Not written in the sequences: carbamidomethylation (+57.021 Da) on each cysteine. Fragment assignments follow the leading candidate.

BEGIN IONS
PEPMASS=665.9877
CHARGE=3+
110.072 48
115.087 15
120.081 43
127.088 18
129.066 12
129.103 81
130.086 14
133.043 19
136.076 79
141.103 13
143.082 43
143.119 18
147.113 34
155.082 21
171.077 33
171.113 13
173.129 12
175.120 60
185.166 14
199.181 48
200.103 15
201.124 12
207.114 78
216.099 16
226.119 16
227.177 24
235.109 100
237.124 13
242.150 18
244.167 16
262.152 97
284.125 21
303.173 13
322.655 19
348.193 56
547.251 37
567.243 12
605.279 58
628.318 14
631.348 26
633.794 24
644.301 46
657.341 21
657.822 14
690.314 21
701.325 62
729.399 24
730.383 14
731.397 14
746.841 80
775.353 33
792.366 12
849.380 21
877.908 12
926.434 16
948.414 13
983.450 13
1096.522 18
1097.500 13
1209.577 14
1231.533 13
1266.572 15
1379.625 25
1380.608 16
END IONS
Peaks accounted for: 120.081 is imm. F | 127.088 is int(GP-CO) | 143.082 is int(GP(+15.99)-CO) | 155.082 is int(GP) | 171.077 is int(GP(+15.99)) | 175.120 is y1 | 207.114 is a2 | 226.119 is int(PQ) | 235.109 is b2 | 262.152 is y2 | 284.125 is int(GP(+15.99)P(+15.99)) | 322.655 is y6^2 | 348.193 is b3 | 547.251 is y5 | 567.243 is int(P(+15.99)P(+15.99)GP(+15.99)P(+15.99)G) | 605.279 is y12^2 | 633.794 is y13^2 | 644.301 is y6 | 690.314 is y14^2 | 701.325 is y7 | 730.383 is b7 | 746.841 is y15^2 | 775.353 is y16^2 | 926.434 is y9 | 983.450 is y10 | 1096.522 is y11 | 1266.572 is y13 | 1379.625 is y14
Best candidate: SFIVGP(+15.99)P(+15.99)GP(+15.99)P(+15.99)GPQGPP(+15.99)GDSR
Reliability: 0.75
Competing matches: something else (prob. 0.25)

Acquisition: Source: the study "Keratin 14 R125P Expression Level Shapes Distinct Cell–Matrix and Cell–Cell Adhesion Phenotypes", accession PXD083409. The sample was prepared from Homo sapiens. The sample: material: integrin adhesion complexes from keratinocytes; time: 72 h culture; extract: DTBP-crosslinked integrin adhesion complex isolation, in-gel trypsin digestion. Digest: trypsin. Analysis was carried out on Q Exactive HF.